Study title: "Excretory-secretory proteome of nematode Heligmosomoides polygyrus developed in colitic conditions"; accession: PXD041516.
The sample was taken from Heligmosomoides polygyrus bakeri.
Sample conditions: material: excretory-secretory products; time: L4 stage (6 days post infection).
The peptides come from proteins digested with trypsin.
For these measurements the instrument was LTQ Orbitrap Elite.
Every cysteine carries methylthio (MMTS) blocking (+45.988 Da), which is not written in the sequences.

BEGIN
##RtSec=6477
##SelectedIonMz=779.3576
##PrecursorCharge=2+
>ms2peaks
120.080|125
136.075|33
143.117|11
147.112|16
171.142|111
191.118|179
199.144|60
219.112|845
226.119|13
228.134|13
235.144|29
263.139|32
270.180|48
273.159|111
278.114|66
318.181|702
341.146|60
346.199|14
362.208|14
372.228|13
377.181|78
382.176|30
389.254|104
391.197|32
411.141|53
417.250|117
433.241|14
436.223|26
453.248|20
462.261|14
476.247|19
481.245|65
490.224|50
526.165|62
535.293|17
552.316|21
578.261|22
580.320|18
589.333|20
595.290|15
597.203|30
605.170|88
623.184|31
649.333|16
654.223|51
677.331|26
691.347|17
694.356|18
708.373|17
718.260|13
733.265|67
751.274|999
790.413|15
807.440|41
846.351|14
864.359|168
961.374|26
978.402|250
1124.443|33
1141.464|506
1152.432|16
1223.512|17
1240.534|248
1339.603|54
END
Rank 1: FAVVYNLPGADCDK
Conf.: very high, 99%
Share of listed intensity explained: 89%; Bond coverage: 11 of 13; Residues the ladder does not order: F1-A2, C12-D13
Identified fragments: [(120.080, "immonium F"), (136.075, "immonium Y"), (147.112, "y1+"), (191.118, "a2+"), (199.144, "VV internal"), (219.112, "b2+"), (226.119, "PGA internal"), (228.134, "NL internal"), (235.144, "VY-CO internal"), (263.139, "VY internal"), (270.180, "AVV internal"), (278.114, "YN internal"), (318.181, "b3+"), (341.146, "PGAD internal"), (362.208, "VVY internal"), (377.181, "VYN internal"), (389.254, "a4+"), (391.197, "YNL internal"), (411.141, "y3+"), (417.250, "b4+"), (433.241, "AVVY internal"), (476.247, "VVYN internal"), (526.165, "y4+"), (597.203, "y5+"), (605.170, "PGADCD internal"), (654.223, "y6+"), (677.331, "b6-NH3+"), (694.356, "b6+"), (733.265, "y7-H2O+"), (751.274, "y7+"), (790.413, "b7-NH3+"), (807.440, "b7+"), (846.351, "y8-H2O+"), (864.359, "y8+"), (961.374, "y9-NH3+"), (978.402, "y9+"), (1124.443, "y10-NH3+"), (1141.464, "y10+"), (1223.512, "y11-NH3+"), (1240.534, "y11+"), (1339.603, "y12+")]